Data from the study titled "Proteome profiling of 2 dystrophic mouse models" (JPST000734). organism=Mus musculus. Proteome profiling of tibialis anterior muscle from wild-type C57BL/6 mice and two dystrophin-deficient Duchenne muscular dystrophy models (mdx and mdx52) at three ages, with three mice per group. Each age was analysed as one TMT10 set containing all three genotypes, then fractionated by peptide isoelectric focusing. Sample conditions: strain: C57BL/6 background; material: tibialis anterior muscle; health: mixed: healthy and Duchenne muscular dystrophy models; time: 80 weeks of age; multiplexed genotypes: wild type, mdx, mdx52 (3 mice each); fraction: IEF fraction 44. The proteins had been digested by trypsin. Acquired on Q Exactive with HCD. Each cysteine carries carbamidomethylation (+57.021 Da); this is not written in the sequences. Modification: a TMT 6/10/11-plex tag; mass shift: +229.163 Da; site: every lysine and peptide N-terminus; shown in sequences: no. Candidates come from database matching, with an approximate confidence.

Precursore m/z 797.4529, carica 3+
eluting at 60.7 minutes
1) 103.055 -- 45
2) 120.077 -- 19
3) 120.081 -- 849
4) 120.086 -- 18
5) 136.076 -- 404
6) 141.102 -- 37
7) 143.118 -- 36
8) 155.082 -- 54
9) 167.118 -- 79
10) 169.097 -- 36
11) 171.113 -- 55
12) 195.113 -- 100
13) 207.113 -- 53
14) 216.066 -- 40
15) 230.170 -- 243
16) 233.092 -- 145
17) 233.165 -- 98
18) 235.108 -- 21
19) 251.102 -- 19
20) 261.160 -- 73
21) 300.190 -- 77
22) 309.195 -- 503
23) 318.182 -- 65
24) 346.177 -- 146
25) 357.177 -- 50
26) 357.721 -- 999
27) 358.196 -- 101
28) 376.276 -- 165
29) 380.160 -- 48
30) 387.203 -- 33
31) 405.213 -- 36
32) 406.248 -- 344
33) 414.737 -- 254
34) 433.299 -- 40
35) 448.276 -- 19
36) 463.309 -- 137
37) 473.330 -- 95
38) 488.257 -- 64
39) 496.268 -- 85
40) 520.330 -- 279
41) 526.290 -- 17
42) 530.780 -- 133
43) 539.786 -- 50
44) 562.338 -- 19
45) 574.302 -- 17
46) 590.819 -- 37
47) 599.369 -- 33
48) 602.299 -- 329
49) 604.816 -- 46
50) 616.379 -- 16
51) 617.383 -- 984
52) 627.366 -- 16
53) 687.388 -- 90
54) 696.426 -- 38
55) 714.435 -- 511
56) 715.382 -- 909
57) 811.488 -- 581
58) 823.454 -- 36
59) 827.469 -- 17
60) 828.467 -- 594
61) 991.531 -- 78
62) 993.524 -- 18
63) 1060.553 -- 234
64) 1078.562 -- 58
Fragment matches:
376.28 → y1
463.31 → y2
520.33 → y3
617.38 → y4
309.20 → y4^2+
714.44 → y5
357.72 → y5^2+
811.49 → y6
406.25 → y6^2+
488.26 → b2
602.30 → b3
715.38 → b4
828.47 → b5
991.53 → b6
1078.56 → b7
599.37 → y4-18
300.19 → y4-18^2+
696.43 → y5-18
1060.55 → b7-18
574.30 → a3
687.39 → a4
141.10 → internal AP-28
143.12 → internal LG-28
155.08 → internal PG
167.12 → internal PP-28
169.10 → internal AP
171.11 → internal LG
195.11 → internal PP
207.11 → internal SF-28
233.09 → internal YS-18
233.17 → internal FL-28
235.11 → internal SF
251.10 → internal YS
261.16 → internal FL
318.18 → internal FLG
357.18 → internal ENI
405.21 → internal SFLG
120.08 → immonium F
136.08 → immonium Y
230.17 → whole tag
Likeliest peptide: EENIIYSFLGLAPPPGSK
Estimated probability: 99%
Error: +2.9 ppm | Share of listed intensity explained: 88% | Backbone bonds with an ion: 12 of 17 | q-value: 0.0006 | Protein match: SH3 domain-binding glutamic acid-rich protein (Sh3bgr, Q9WUZ7) | Protein's organism: Mus musculus | Observed mass: 2389.337 Da | Residues whose order the peaks leave open: E1-E2, F8-A12